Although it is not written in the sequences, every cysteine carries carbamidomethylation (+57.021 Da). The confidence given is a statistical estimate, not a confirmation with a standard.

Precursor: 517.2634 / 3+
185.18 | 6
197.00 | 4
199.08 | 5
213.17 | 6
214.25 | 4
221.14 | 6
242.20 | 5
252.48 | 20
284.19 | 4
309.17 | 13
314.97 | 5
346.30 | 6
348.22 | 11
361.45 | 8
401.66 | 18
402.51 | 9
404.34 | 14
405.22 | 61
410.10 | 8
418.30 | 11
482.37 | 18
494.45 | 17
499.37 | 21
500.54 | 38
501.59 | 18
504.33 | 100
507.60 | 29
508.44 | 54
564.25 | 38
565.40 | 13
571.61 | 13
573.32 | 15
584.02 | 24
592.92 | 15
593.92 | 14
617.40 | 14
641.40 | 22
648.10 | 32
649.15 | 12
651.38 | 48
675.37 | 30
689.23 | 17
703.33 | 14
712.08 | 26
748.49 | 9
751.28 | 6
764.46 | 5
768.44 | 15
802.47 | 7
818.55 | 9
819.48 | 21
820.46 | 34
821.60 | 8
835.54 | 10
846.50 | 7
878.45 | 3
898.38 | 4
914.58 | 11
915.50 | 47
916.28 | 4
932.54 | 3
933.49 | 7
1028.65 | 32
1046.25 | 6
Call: EAYGNK(+8)DFIVGYR(+10)
P(correct): 0.99
PTMs: a heavy SILAC label on K6 and a heavy SILAC label on R13; Elemental formula: C58[13C]12H102N12[15N]6O21; Mass error: -0.5 ppm; Intensity explained: 35%; Backbone bonds with an ion: 8 of 12; Protein match: NADH-dependent flavin oxidoreductase (NWMN_0826, A0A0H3KBS1); Residues: 215-227; Species: Staphylococcus aureus; Precursor neutral mass: 1548.768 Da
Fragment matches:
504.33  y_4+
405.22  y_3+
508.44  y_8++
564.25  b_10-H2O++
675.37  y_11++
499.37  y_8-H2O++
592.92  b_11-H2O++
573.32  b_10++
617.40  y_5+
309.17  y_5++
348.22  y_2+
933.49  b_8+
185.18  y_1+
764.46  y_6+

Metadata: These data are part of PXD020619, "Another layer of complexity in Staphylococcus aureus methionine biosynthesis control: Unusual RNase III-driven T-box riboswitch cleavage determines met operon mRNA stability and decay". Taxon: Staphylococcus aureus subsp. aureus str. Newman. The sample: strain: Newman; material: cells; medium: chemically defined medium without methionine; treatment: methionine addition after methionine deprivation; dose: 10 mM methionine. Digest: trypsin. Fragment tolerance: 0.5 m/z.